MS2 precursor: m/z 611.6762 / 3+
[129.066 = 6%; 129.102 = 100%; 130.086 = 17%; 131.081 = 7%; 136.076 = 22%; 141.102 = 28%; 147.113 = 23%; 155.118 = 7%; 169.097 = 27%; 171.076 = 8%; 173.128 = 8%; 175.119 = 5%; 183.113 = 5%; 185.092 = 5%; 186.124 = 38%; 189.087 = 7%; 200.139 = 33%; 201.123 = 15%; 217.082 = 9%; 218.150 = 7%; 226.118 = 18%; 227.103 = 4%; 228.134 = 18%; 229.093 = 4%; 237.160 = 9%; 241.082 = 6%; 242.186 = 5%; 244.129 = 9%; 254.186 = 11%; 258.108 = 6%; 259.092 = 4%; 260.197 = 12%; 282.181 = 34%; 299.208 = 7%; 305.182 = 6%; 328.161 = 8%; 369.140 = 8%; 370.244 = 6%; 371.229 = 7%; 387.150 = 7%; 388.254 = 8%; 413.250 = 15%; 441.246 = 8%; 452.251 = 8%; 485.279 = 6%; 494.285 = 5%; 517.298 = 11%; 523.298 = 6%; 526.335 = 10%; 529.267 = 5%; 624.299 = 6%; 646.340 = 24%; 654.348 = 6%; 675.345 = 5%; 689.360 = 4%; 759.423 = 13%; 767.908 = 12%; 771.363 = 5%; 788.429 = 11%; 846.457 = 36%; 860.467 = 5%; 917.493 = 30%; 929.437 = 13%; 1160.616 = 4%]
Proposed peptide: LK[+57.0215]NIFDKASIEEQLK [0.65] / [+57.0215]-LKNIFDKASIEEQLK [0.25]
The site of the modification is ambiguous.
Neutral mass: 1832.007 Da
Ion assignments (first sequence): y1-H2O at 129.102, y1-NH3 at 130.086, b2-H2O(2+) at 141.102, y1 at 147.113, internal-SI-CO at 173.128, internal-SI-H2O at 183.113, internal-KA at 200.139, internal-SI at 201.123, internal-NI at 228.134, internal-EE-H2O at 241.082, y2-H2O at 242.186, internal-DK at 244.129, internal-EQ at 258.108, internal-EE at 259.092, y2 at 260.197, b2-NH3 at 282.181, b2 at 299.208, internal-EEQ-H2O at 369.140, y3-H2O at 370.244, y3-NH3 at 371.229, internal-EEQ at 387.150, y3 at 388.254, b3 at 413.250, b8-H2O(2+) at 485.279, b8(2+) at 494.285, y4 at 517.298, y9(2+) at 523.298, b4 at 526.335, y5 at 646.340, y11(2+) at 654.348, y6 at 759.423, y13(2+) at 767.908, b6 at 788.429, y7 at 846.457, y14(2+) at 860.467, y8 at 917.493, y10 at 1160.616

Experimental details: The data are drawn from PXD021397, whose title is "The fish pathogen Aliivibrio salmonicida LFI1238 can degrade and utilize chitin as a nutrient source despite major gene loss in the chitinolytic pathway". The sample was obtained from Aliivibrio salmonicida LFI1238. The sample: strain: LFI1238; medium: minimal medium with 1% beta-chitin as sole carbon source; time: mid-exponential phase. Digested with trypsin. Fragmentation was carried out by HCD, with Q Exactive as the instrument.